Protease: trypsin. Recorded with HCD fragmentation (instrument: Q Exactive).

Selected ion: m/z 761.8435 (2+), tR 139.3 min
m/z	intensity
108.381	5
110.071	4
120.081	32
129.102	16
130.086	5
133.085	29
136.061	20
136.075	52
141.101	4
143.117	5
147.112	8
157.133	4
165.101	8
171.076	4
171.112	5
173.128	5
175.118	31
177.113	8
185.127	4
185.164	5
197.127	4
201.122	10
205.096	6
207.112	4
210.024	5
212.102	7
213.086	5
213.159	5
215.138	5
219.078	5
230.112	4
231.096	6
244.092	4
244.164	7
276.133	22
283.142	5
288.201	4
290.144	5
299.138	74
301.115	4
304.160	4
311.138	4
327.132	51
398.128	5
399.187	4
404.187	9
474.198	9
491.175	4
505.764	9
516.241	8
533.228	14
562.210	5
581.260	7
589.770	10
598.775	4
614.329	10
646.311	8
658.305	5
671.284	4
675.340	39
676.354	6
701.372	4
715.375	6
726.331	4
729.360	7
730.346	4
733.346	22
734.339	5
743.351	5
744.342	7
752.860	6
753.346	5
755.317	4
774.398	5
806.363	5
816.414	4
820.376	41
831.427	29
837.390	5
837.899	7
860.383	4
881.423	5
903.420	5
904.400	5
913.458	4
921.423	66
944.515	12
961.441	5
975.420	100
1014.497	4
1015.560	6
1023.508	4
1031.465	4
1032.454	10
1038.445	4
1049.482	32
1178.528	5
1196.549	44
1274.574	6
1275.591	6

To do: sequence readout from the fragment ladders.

The precursor at m/z 761.8435, charge 2+, has a neutral mass of 1521.672 Da.

y ions, from the C-terminus, starting at water plus a proton (19.018):
y1 175.118: +156.100 = R
y2 290.144: +115.026 = D
y3 404.187: +114.043 = N
y4 533.228: +129.041 = E
y5 646.311: +113.083 = L/I
y6 733.346: +87.035 = S
y7 820.376: +87.030 = S
y8 921.423: +101.047 = T
y9 1049.482: +128.059 = Q
y10 1196.549: +147.067 = F
Step from the last y ion to MH+: 326.13 = perhaps Y + Y

In the b series, reading runs from the N-terminus and begins at a proton (1.007):
b2 327.132: +326.125 = perhaps Y + Y
b3 474.198: +147.066 = F

Reading, N- to C-terminus: [gap 326.125]FQTSSLENDR (unresolved stretches are given as masses). I and L are not distinguished.

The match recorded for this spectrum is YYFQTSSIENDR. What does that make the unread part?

326.125 = YY (calculated 326.127)
The whole peptide comes to 1521.674 Da, against 1521.672 measured.

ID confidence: 99%
Matched peaks:
175.118,y1
290.144,y2
404.187,y3
533.228,y4
646.311,y5
733.346,y6
820.376,y7
921.423,y8
1049.482,y9
1196.549,y10
598.775,y10(2+)
327.132,b2
474.198,b3
903.420,y8-H2O
904.400,y8-NH3
1031.465,y9-H2O
1032.454,y9-NH3
516.241,y9-H2O(2+)
1178.528,y10-H2O
589.770,y10-H2O(2+)
299.138,a2
173.128,int SI-CO
201.122,int SI
212.102,int QT-H2O
230.112,int QT
244.092,int EN
276.133,int FQ
283.142,int YF-CO
311.138,int YF
120.081,immonium F
136.075,immonium Y